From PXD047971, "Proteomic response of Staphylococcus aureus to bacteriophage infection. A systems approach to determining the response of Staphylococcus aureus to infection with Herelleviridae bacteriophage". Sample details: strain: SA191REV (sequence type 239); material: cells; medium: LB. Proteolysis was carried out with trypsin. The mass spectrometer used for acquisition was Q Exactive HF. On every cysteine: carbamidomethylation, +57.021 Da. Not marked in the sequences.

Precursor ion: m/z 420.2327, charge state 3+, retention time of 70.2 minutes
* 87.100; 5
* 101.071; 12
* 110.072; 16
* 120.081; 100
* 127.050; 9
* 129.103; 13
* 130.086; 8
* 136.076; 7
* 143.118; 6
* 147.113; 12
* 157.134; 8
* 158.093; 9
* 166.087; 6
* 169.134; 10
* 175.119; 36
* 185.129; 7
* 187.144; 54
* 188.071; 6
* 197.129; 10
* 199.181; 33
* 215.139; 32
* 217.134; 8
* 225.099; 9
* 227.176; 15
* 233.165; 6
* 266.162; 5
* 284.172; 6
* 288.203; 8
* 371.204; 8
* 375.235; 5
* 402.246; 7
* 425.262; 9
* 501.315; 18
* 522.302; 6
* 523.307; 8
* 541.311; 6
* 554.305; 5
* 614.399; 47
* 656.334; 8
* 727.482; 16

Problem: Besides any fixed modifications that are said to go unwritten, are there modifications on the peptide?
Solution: None.

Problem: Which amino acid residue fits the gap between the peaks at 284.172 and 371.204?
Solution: Measured gap 87.032 versus residue mass 87.032: a match to serine (S).

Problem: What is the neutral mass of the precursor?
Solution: 1257.676 Da [(m/z − 1.00728) × 3].

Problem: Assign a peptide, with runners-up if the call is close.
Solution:
- TLEIFNGISHK - 0.98

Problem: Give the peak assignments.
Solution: 110.07: imm H; 120.08: imm F; 129.10: y1-H2O; 130.09: y1-NH3; 147.11: y1; 187.14: a2; 197.13: b2-H2O; 215.14: b2; 225.10: SH internal; 266.16: y2-H2O; 284.17: y2; 371.20: y3; 541.31: y5

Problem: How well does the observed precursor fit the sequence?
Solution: +3.6 ppm, based on a calculated m/z of 420.2312.